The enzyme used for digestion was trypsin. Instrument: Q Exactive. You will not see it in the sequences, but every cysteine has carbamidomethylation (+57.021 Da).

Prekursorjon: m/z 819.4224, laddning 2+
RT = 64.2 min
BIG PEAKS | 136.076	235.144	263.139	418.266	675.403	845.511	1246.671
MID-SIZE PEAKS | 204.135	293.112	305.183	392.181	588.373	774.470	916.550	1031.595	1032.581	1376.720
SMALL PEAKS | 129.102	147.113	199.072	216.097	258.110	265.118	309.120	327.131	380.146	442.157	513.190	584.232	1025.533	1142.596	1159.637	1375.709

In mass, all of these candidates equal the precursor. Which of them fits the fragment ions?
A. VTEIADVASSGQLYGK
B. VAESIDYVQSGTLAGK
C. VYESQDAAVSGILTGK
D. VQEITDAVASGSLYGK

C fits best. Series b and y, matched ions: 2 for A, 2 for B, 14 for C and 2 for D.

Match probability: 0.99
Fragment ions:
y1-H2O	129.102
Imm-Y	136.076
y1	147.113
y2	204.135
internal-SQ	216.097
a2	235.144
internal-DAA	258.110
b2	263.139
internal-YE-CO	265.118
internal-YE	293.112
y3	305.183
internal-YES	380.146
b3	392.181
y4	418.266
y6	588.373
y7	675.403
y8	774.470
y9	845.511
y10	916.550
y12-NH3	1142.596
y12	1159.637
y13	1246.671
y14	1375.709
y14 M+1	1376.720